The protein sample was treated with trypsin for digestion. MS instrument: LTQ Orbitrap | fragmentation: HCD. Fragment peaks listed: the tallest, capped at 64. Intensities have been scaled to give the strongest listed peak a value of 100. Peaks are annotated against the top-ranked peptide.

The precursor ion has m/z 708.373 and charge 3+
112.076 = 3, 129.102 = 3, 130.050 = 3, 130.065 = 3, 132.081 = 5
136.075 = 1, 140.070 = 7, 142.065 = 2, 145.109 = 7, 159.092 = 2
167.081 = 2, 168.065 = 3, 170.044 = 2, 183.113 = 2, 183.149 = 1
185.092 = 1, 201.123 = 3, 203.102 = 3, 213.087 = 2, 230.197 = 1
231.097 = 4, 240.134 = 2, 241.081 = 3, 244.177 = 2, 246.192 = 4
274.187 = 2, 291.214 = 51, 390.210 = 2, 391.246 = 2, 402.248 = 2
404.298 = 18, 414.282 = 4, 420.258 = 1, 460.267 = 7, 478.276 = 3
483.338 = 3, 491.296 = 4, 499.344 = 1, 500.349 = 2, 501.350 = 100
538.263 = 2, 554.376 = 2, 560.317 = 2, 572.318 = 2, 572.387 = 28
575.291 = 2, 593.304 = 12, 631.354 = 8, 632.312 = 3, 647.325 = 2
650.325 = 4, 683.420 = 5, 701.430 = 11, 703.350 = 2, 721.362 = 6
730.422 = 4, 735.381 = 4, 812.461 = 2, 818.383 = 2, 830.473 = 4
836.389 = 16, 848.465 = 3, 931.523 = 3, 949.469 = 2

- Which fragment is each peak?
  291.21: y1 +K(+144.10); 404.30: y2 +L; 501.35: y3 +P; 572.39: y4 +A; 701.43: y5 +E; 830.47: y6 +E; 931.52: y7 +T; 244.18: b1 +(+144.10)-V; 391.25: b2 +F; 478.28: b3 +S; 593.30: b4 +N(+0.98); 650.33: b5 +G; 721.36: b6 +A; 836.39: b7 +D; 949.47: b8 +L; 274.19: y1-NH3; 483.34: y3-H2O; 554.38: y4-H2O; 683.42: y5-H2O; 812.46: y6-H2O; 460.27: b3-H2O; 575.29: b4-H2O; 632.31: b5-H2O; 703.35: b6-H2O; 818.38: b7-H2O; 183.11: int LS-H2O; 201.12: int LS; 203.10: int TE-CO; 213.09: int TE-H2O; 231.10: int TE; 145.11: intact tag

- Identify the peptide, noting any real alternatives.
  (+144.10)-VFSN(+0.98)GADLSGVTEEAPLK(+144.10)
Match probability: 99%

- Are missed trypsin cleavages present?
  None were missed.

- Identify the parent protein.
  Alpha-1-antitrypsin (SERPINA1, P01009), residues 335 to 352.

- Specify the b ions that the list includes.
  b1, b2, b3, b4, b5, b6, b7 and b8.